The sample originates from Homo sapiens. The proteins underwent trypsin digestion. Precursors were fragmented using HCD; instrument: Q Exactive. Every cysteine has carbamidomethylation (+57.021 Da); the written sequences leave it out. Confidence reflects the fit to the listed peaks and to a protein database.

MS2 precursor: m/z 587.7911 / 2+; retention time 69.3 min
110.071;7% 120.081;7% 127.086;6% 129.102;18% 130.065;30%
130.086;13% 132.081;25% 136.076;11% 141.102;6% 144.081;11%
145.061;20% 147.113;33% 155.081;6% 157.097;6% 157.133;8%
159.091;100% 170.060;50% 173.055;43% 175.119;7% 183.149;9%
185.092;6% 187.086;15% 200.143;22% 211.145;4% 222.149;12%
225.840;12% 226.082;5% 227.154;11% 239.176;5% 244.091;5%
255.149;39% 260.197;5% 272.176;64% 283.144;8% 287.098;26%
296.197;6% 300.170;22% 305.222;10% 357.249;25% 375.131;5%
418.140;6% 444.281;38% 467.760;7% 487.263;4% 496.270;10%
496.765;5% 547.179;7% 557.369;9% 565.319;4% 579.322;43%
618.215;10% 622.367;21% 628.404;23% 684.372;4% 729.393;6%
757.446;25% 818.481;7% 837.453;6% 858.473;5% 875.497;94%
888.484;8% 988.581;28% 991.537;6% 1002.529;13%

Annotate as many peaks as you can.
{"173.055": "b1", "444.281": "y4", "147.113": "y1", "287.098": "b2", "357.249": "y3", "757.446": "y7", "628.404": "y6", "145.061": "a1", "129.102": "y1-H2O", "130.086": "y1-NH3", "1002.529": "y9", "618.215": "b5", "557.369": "y5", "888.484": "y8", "547.179": "b4", "418.140": "b3", "260.197": "y2", "375.131": "int. NME"}

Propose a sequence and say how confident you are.
[+43.0058]-ENMEAISPLK [0.90]